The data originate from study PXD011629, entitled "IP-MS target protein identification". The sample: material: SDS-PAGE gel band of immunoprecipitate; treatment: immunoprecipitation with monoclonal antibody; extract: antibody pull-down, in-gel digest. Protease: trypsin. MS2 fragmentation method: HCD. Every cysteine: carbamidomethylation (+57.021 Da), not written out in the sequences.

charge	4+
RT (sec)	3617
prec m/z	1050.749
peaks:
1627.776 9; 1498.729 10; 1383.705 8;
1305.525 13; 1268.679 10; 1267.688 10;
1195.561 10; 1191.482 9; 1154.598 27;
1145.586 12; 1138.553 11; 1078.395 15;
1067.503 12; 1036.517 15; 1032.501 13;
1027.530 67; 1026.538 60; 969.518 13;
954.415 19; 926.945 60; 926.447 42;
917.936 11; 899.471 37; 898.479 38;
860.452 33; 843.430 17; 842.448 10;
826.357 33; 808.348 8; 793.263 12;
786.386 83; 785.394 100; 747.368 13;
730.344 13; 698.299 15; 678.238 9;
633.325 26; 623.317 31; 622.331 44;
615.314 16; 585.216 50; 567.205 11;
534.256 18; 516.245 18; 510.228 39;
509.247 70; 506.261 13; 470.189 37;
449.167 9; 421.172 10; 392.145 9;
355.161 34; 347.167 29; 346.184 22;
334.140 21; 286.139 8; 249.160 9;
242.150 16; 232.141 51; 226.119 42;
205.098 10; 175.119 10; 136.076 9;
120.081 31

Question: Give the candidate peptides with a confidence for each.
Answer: FGESIVNLGDIDNDGFEDVAIGAPQEDDLQGAIYIYNGR, 99%

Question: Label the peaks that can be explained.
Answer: 120.081 = imm F | 136.076 = imm Y | 175.119 = y1 | 205.098 = b2 | 226.119 = int PQ | 232.141 = y2 | 242.150 = int LQ | 286.139 = int LGD | 334.140 = b3 | 346.184 = y3 | 355.161 = int PQE | 392.145 = int FED | 421.172 = b4 | 449.167 = int DGFE | 470.189 = int PQED | 506.261 = a5 | 509.247 = y4 | 516.245 = b5-H2O | 534.256 = b5 | 585.216 = int PQEDD | 615.314 = b6-H2O | 622.331 = y5 | 633.325 = b6 | 698.299 = int PQEDDL | 730.344 = b7-NH3 | 747.368 = b7 | 785.394 = y6 | 842.448 = b8-H2O | 843.430 = b8-NH3 | 860.452 = b8 | 898.479 = y7 | 899.471 = b9-H2O | 917.936 = y16-NH3++ | 926.447 = y16++ | 926.945 = y16++ iso1 | 969.518 = y8 | 1026.538 = y9 | 1032.501 = b10 | 1145.586 = b11 | 1154.598 = y10 | 1267.688 = y11

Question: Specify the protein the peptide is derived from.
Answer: Integrin alpha-4 (ITGA4, P13612, Homo sapiens), residues 368 to 406.

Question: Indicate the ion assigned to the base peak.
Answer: Identity of m/z 785.394: y6 - the last 6 residues (YIYNGR), charge 1+.

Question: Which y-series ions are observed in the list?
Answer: y1, y2, y3, y4, y5, y6, y7, y8, y9, y10, y11 and y16.

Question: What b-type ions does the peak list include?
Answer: b2, b3, b4, b5, b6, b7, b8, b10 and b11.